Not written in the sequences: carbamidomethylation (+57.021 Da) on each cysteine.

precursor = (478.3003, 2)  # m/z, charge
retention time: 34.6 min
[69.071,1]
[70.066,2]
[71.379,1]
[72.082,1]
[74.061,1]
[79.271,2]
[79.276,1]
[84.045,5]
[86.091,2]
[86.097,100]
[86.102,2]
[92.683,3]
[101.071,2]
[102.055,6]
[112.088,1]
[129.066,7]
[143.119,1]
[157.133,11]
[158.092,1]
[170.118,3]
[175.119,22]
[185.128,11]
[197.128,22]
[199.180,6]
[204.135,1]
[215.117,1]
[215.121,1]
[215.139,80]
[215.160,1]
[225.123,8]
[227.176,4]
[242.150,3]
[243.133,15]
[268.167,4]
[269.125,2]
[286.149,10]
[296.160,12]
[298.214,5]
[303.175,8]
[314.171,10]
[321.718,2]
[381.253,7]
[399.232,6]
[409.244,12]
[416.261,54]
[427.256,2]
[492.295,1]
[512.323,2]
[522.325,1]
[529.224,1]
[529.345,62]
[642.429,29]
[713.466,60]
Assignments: 175.12 = y1 +R | 303.18 = y2 +Q | 416.26 = y3 +L | 529.35 = y4 +I | 642.43 = y5 +L | 321.72 = y5^2 | 713.47 = y6 +A | 243.13 = b2 +EI | 314.17 = b3 +A | 427.26 = b4 +L | 158.09 = y1-17 | 286.15 = y2-17 | 399.23 = y3-17 | 512.32 = y4-17 | 225.12 = b2-18 | 296.16 = b3-18 | 409.24 = b4-18 | 522.33 = b5-18 | 102.06 = a1 | 215.14 = a2 | 157.13 = int. IA-28 | 185.13 = int. IA | 199.18 = int. LI-28 | 227.18 = int. LI | 242.15 = int. LQ | 298.21 = int. IAL | 84.05 = immonium E-18 | 86.10 = immonium L/I | 101.07 = immonium Q | 112.09 = immonium R-17
ID: EIALILQR
Confidence: 50%
Other contenders: EIAIILQR (prob. 50%)

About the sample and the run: Sample conditions: method: data-dependent acquisition. Enzyme used for proteolysis: trypsin. Fragmentation technique: HCD.